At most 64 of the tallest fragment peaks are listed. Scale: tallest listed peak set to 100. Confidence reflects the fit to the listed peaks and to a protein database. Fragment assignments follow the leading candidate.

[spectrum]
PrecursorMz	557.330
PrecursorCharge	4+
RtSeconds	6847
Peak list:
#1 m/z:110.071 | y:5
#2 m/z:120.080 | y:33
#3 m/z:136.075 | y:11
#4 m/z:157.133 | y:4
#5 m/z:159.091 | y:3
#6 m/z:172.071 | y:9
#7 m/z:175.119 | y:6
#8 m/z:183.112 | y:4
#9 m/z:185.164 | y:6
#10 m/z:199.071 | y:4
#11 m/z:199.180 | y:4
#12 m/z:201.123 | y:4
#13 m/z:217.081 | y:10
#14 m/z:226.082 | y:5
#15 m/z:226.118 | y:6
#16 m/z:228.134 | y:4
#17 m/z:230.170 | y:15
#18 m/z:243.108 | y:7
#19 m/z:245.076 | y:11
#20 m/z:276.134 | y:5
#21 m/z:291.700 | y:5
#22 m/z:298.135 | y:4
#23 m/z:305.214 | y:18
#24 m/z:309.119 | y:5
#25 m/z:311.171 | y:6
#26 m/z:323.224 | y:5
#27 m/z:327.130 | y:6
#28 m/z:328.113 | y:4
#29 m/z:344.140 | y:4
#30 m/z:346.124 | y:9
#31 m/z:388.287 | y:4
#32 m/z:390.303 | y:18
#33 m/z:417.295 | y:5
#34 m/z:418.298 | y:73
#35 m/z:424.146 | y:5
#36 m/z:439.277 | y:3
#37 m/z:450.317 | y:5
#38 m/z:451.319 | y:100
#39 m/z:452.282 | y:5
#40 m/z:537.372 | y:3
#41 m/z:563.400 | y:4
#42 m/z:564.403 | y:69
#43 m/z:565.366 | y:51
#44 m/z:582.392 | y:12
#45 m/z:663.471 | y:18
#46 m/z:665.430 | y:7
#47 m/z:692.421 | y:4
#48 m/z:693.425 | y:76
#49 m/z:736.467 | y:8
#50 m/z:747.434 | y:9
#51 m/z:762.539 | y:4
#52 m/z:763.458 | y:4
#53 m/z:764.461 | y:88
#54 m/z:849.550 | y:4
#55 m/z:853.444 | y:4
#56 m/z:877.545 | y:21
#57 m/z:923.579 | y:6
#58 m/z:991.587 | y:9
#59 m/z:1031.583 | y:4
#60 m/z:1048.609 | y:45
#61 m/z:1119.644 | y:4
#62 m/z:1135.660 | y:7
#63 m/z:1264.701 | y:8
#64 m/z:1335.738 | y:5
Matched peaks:
451.319	y1 +K(tmtpro)
564.403	y2 +L
663.471	y3 +V
762.539	y4 +V
418.298	b1 +(tmtpro)-I
565.366	b2 +F
693.425	b3 +Q
764.461	b4 +A
877.545	b5 +L
991.587	b6 +N
1048.609	b7 +G
1119.644	b8 +A
747.434	b4-NH3
1031.583	b7-NH3
390.303	a1
537.372	a2
665.430	a3
736.467	a4
849.550	a5
172.071	internal NG
199.071	internal TD-H2O
217.081	internal TD
228.134	internal LN
243.108	internal NGA
245.076	internal DE
276.134	internal FQ
328.113	internal TDE-H2O
346.124	internal TDE
120.080	F immonium
305.214	tag ion
Proposed peptide: (tmtpro)-IFQALNGATDEVVLK(tmtpro)
Match confidence: very high, 99%
Monoisotopic mass: 2225.2917 Da
Share of listed intensity explained: 79%
Organism: Mus musculus
Observed mass: 2225.291 Da

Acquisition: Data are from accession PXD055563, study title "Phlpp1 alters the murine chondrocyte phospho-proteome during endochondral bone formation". Taxonomy: Mus musculus. Conditions of this sample: material: chondrocytes; extract: total protein (unenriched); fraction: 03. Proteins were digested with trypsin. The experiment used Orbitrap Fusion Lumos as its mass spectrometer.